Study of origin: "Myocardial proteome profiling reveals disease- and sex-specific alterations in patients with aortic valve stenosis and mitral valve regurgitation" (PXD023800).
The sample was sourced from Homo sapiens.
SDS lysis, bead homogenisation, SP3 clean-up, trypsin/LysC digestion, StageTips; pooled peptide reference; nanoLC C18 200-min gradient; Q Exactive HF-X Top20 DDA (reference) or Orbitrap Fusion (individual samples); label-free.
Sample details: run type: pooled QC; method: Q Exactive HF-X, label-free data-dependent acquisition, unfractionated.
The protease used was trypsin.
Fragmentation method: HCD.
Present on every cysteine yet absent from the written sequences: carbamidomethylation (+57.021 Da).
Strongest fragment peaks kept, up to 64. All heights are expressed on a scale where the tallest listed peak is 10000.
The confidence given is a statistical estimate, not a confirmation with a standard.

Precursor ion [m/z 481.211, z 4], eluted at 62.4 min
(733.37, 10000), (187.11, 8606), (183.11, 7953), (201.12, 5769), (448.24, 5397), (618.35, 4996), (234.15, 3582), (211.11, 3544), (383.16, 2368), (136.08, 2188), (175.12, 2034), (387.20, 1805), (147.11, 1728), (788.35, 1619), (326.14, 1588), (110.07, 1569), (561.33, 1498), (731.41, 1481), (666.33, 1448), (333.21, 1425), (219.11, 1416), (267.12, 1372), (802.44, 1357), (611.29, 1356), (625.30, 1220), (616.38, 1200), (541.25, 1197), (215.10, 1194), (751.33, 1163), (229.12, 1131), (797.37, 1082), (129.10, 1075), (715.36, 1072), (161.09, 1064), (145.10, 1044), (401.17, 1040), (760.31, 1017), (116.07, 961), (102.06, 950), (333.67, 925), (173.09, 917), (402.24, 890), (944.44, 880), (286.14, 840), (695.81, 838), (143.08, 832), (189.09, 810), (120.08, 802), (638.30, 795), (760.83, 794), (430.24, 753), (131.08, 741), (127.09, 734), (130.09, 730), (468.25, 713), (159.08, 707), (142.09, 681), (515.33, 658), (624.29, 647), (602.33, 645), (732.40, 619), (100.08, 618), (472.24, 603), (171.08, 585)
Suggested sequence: DVSTEN(deam)GHHFWSHPDR
Posterior probability: 98%
Calculated mass: 1920.8139 Da; Backbone bonds with an ion: 10 of 15; Protein: Sarcoplasmic reticulum histidine-rich calcium-binding protein (HRC, P23327); Precursor neutral mass: 1920.815 Da; Residues the ladder does not order: D1-V2, S3-T4, G7-H8, S12-H13, P14-D15
Fragment matches: 175.12 is y1 | 387.20 is y3 | 611.29 is y5 | 797.37 is y6 | 944.44 is y7 | 541.25 is y8^2+ | 638.30 is y10^2+ | 695.81 is y11^2+ | 760.31 is y12^2+ | 215.10 is b2 | 751.33 is y12-H2O^2+ | 187.11 is a2 | 102.06 is Imm-E | 110.07 is Imm-H | 120.08 is Imm-F